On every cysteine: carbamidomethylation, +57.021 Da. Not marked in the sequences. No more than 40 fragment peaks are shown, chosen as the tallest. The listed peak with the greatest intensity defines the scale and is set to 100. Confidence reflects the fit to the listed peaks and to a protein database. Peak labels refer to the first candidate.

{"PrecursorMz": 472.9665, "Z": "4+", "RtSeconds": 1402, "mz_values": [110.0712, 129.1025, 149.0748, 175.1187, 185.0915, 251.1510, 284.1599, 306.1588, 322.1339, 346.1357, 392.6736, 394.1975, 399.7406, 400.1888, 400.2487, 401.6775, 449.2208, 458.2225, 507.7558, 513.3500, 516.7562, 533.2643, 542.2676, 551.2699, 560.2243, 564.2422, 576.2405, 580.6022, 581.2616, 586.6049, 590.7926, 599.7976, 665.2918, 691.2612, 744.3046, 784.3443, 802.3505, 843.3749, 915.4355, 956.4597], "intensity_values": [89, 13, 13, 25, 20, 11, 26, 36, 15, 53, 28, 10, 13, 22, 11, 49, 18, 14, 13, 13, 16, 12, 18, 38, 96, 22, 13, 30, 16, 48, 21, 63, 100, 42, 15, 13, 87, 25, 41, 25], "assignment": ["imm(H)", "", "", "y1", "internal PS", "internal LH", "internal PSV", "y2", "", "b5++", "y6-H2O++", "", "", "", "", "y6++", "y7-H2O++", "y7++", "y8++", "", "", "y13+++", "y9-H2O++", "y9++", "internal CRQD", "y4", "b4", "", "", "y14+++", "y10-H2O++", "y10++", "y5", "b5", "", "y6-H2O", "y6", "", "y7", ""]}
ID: MCRQDPSVLHTEEMR
Posterior probability: 0.99
PTMs: only the fixed ones
Mass error: -1.1 ppm
Neutral mass: 1887.837 Da
Order taken from the database: R3-Q4

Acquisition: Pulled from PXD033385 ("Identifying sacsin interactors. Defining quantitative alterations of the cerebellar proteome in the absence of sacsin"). Organisms in this study: Homo sapiens and Mus musculus. The study asks what sacsin, the protein lost in the neurodegenerative ataxia ARSACS, does in neurons. Endogenous sacsin was immunoprecipitated from SH-SY5Y cells differentiated into neurons, with SACS knockout cells as the negative control, to find its interactors. Label-free proteomics compared cerebella of 5-month-old Sacs knockout and wild-type mice (3 each, each injected twice). Experimental condition: strain: C57BL/6; material: cerebellum; genotype: Sacs knockout; extract: whole tissue lysate (8 M urea); method: Orbitrap Exploris 480. The proteins were cleaved with trypsin. Fragmentation was done with HCD.